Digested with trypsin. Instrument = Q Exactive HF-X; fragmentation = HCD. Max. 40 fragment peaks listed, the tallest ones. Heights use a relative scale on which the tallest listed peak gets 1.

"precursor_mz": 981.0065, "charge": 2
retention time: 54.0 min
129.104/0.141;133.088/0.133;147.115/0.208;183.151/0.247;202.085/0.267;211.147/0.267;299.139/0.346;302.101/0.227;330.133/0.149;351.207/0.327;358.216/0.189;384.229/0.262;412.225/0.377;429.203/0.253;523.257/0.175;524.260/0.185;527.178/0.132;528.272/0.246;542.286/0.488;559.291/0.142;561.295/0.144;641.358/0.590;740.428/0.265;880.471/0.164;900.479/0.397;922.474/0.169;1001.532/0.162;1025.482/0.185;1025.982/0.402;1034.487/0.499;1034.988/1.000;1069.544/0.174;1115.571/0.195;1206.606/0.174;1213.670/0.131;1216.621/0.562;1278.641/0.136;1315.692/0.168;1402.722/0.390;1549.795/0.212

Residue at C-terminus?
That is lysine (K).

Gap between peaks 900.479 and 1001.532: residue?
The residue mass of threonine (T) is 101.048, which matches the gap of 101.053.

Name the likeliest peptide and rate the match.
1) SNPLFSVTNTPIEAEDVK (99%)

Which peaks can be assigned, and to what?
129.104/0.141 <y(1)-H2O>;133.088/0.133 <?>;147.115/0.208 <y(1)>;183.151/0.247 <?>;202.085/0.267 <b(2)>;211.147/0.267 <?>;299.139/0.346 <b(3)>;302.101/0.227 <?>;330.133/0.149 <internal EAE>;351.207/0.327 <?>;358.216/0.189 <internal PLF>;384.229/0.262 <a(4)>;412.225/0.377 <b(4)>;429.203/0.253 <?>;523.257/0.175 <?>;524.260/0.185 <?>;527.178/0.132 <?>;528.272/0.246 <?>;542.286/0.488 <?>;559.291/0.142 <b(5)>;561.295/0.144 <y(5)>;641.358/0.590 <?>;740.428/0.265 <?>;880.471/0.164 <y(16)++>;900.479/0.397 <y(8)>;922.474/0.169 <?>;1001.532/0.162 <y(9)>;1025.482/0.185 <?>;1025.982/0.402 <?>;1034.487/0.499 <?>;1034.988/1.000 <?>;1069.544/0.174 <?>;1115.571/0.195 <y(10)>;1206.606/0.174 <?>;1213.670/0.131 <?>;1216.621/0.562 <y(11)>;1278.641/0.136 <?>;1315.692/0.168 <y(12)>;1402.722/0.390 <y(13)>;1549.795/0.212 <y(14)>

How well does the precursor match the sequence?
m/z (calc) = 980.9967; error = +9.9 ppm.